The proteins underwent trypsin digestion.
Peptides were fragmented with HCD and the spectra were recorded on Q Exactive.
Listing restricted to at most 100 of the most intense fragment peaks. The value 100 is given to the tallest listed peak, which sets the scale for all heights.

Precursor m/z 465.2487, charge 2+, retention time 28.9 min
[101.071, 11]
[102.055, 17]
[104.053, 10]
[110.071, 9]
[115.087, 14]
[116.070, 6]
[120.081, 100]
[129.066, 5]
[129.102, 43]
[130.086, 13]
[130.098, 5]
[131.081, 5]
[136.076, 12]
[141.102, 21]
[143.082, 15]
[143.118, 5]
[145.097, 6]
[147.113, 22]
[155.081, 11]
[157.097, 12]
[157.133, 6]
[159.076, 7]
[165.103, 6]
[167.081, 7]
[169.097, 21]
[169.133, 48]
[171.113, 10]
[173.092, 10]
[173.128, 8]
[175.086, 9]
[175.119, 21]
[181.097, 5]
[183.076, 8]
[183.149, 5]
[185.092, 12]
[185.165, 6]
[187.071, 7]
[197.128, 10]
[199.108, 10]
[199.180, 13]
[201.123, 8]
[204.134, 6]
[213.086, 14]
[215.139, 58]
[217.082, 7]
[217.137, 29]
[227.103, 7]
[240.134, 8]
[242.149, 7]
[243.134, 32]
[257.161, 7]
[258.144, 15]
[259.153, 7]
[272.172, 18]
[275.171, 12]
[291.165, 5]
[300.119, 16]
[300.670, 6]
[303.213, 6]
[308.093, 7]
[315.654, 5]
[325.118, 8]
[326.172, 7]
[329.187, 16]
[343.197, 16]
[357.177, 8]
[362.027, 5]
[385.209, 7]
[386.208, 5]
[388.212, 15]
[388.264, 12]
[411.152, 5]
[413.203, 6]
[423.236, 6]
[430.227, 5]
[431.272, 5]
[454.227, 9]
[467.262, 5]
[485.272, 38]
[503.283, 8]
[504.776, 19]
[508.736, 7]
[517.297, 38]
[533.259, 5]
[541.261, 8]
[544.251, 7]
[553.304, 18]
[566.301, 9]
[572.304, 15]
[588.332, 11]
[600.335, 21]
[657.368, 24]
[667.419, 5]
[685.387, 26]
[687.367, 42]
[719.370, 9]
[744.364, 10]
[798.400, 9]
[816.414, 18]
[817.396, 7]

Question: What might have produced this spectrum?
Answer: IESPDLQK
Confidence: 0.99
Also possible: n/a

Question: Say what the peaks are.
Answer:
101.071,Q immonium
102.055,E immonium
129.102,y1-H2O
130.086,y1-NH3
147.113,y1
215.139,a2
243.134,b2
257.161,y2-H2O
258.144,y2-NH3
275.171,y2
300.119,int SPD
300.670,y5^2
326.172,int PDL
357.177,int DLQ
413.203,int SPDL
454.227,int PDLQ
485.272,y4-H2O
503.283,y4
600.335,y5
687.367,y6
798.400,y7-H2O
816.414,y7

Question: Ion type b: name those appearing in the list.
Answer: b2.

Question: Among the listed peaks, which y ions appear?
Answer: y1, y2, y4, y5, y6 and y7.